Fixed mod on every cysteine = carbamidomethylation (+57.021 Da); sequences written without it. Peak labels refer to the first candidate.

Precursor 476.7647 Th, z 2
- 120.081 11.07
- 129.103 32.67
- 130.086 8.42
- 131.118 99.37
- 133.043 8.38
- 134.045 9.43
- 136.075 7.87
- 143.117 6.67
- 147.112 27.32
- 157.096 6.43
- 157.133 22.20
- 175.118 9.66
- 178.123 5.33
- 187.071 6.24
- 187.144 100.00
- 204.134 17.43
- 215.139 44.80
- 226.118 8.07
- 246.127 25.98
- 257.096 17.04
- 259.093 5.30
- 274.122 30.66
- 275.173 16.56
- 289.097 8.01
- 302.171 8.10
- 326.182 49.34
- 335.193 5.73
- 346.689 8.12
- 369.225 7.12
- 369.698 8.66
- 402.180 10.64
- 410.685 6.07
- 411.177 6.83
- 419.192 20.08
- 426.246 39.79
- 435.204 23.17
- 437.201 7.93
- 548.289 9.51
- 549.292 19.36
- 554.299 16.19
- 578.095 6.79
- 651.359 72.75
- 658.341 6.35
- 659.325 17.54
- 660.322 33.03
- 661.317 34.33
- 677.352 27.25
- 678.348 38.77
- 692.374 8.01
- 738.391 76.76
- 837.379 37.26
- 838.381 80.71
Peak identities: y1 at 175.118, a2 at 187.144, b2 at 215.139, b3 at 302.171, y6++ at 326.182, y3 at 369.225, y7++ at 369.698, y4 at 426.246, y5 at 554.299, y6 at 651.359, y7 at 738.391
Potential peptides: {"TLSPQGPPR": "99%"}
Molecular formula: C41H69N13O13 | Monoisotopic mass: 951.5138 Da | Error: +1.1 ppm | Share of listed intensity explained: 35% | Bonds covered: 6 of 8 | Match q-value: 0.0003 | Order not fixed by the main ion series: T1-L2
Another precursor seems to contribute: LCQLCAGK (2+), giving y1 at 147.112, y2 at 204.134, b2 at 274.122, y3 at 275.173, b3 at 402.180, y4 at 435.204, y5 at 548.289

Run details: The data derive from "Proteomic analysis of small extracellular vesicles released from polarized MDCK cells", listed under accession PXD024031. Sample source (organism): Canis lupus familiaris. Conditions of this sample: strain: MDCK; material: small extracellular vesicles (100,000 g pellet) from conditioned medium; medium: culture medium without fetal bovine serum. Peptides were generated by digestion with trypsin. MS/MS acquired on Q Exactive.